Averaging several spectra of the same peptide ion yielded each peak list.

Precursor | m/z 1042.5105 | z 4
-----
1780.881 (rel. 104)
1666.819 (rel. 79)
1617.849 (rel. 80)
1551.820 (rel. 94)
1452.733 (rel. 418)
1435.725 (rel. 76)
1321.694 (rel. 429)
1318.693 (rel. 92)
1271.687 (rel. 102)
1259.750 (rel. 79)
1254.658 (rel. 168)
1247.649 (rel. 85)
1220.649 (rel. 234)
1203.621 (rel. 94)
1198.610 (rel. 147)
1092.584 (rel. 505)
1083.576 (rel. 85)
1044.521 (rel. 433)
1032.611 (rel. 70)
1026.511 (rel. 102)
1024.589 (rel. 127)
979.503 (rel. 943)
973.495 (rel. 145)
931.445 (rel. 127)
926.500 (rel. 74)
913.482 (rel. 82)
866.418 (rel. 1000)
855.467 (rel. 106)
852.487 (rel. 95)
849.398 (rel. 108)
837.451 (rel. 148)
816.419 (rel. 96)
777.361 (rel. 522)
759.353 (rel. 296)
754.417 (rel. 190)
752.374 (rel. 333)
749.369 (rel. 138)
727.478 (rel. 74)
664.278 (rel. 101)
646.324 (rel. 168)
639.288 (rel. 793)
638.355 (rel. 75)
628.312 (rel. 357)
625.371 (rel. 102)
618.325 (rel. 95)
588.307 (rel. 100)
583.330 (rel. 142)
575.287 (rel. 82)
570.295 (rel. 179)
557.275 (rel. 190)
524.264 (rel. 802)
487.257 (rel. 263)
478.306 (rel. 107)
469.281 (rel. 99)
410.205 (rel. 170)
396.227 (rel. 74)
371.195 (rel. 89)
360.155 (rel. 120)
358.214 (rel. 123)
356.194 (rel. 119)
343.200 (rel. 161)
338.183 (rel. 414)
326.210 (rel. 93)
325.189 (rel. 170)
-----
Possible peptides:
- EAGIGFAMPVAPLFETLDDLNNANDVMTQLLNIDWYR, 0.99
Modified residues: none
Chemical formula: C187H284N46O58S2
Bonds covered: 20 of 36
Protein: Phosphoenolpyruvate carboxylase (ppc, P00864)
Location: 492-528
Order not fixed by the main ion series: E1-I4, G5-F6, P9-V10, P12-L13, F14-A23, Y36-R37
Ions assigned:
m/z 338.183: y2
m/z 343.200: a4
m/z 358.214: internal PLF
m/z 371.195: b4
m/z 410.205: b5-H2O
m/z 469.281: internal QLLN
m/z 478.306: internal PVAPL
m/z 487.257: internal PLFE
m/z 524.264: y3
m/z 557.275: b6-H2O
m/z 575.287: b6
m/z 588.307: internal PLFET
m/z 618.325: a7
m/z 625.371: internal PVAPLF
m/z 628.312: b7-H2O
m/z 639.288: y4
m/z 646.324: b7
m/z 749.369: a8
m/z 752.374: y5
m/z 759.353: b8-H2O
m/z 777.361: b8
m/z 849.398: y6-NH3
m/z 866.418: y6
m/z 973.495: b10
m/z 979.503: y7
m/z 1026.511: b11-H2O
m/z 1044.521: b11
m/z 1092.584: y8
m/z 1203.621: y9-NH3
m/z 1220.649: y9
m/z 1254.658: b13
m/z 1321.694: y10
m/z 1452.733: y11
m/z 1551.820: y12
m/z 1666.819: y13
m/z 1780.881: y14

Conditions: The sample was sourced from Escherichia coli. The experiment used HCD for fragmentation.